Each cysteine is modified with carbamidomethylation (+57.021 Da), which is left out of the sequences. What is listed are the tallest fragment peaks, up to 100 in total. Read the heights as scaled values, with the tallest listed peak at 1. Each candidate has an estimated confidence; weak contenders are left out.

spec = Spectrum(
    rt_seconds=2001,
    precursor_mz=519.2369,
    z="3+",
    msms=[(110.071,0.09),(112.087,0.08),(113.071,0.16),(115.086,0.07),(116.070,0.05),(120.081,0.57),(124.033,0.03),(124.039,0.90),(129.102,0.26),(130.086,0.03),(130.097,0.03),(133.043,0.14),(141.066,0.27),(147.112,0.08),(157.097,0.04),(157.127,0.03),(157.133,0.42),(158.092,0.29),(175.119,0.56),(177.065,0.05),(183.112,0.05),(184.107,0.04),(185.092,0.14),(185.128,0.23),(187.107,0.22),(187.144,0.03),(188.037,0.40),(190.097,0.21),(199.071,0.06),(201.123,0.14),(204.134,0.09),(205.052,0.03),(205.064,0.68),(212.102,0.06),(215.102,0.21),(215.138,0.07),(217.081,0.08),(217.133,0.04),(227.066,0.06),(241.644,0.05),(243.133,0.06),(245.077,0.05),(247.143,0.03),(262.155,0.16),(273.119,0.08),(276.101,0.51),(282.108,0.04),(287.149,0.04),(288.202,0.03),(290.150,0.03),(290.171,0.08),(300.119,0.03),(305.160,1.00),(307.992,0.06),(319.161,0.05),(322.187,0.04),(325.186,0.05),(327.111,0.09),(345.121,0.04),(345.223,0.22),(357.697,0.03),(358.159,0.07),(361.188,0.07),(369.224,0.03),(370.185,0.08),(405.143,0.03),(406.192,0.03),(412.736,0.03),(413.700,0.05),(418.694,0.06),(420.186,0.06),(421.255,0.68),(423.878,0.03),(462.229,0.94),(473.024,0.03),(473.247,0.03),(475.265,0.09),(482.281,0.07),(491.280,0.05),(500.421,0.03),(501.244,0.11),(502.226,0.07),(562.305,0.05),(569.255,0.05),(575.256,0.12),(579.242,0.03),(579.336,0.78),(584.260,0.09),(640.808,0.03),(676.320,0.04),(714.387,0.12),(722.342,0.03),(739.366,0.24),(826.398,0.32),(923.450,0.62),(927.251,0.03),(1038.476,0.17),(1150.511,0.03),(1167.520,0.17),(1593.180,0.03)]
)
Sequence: GM(ox)AIEDPSCPHGIR 99%
Calculated monoisotopic mass: 1554.6919 Da; Mass error: -1.9 ppm; Explained intensity: 54%; Order not shown by the fragments: G1-M2
Peak assignments: 175.12 y1+ | 288.20 y2+ | 345.22 y3+ | 482.28 y4+ | 241.64 y4++ | 579.34 y5+ | 290.17 y5++ | 739.37 y6+ | 370.19 y6++ | 826.40 y7+ | 413.70 y7++ | 923.45 y8+ | 462.23 y8++ | 1038.48 y9+ | 1167.52 y10+ | 584.26 y10++ | 640.81 y11++ | 676.32 y12++ | 205.06 b2+ | 276.10 b3+ | 158.09 y1-NH3+ | 562.31 y5-NH3+ | 722.34 y6-NH3+ | 575.26 y10-H2O++ | 141.07 b2-CH4SO+ | 212.10 b3-CH4SO+ | 325.19 b4-CH4SO+ | 569.26 b6-CH4SO+ | 157.10 internal PS-CO | 157.13 internal AI-CO | 185.09 internal PS | 185.13 internal AI | 215.14 internal IE-CO | 217.08 internal ED-CO | 227.07 internal ED-H2O | 243.13 internal IE | 245.08 internal ED | 282.11 internal DPS-H2O | 300.12 internal DPS | 327.11 internal PSC-H2O | 345.12 internal PSC | 358.16 internal IED | 110.07 immonium H | 112.09 immonium R-NH3 | 133.04 immonium C(cam)

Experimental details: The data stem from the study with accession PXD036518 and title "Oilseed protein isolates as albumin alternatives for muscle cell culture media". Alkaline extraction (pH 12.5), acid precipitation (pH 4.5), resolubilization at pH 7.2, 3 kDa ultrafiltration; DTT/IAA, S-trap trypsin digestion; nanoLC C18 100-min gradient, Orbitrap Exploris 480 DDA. Experimental condition: organism: Glycine max; material: soybean protein isolate; extract: alkaline extraction, acid precipitation, soluble at pH 7.2, ultrafiltration 3 kDa. Enzymatic digestion was performed using trypsin. Spectra were acquired by HCD fragmentation; the instrument was Orbitrap Exploris 480.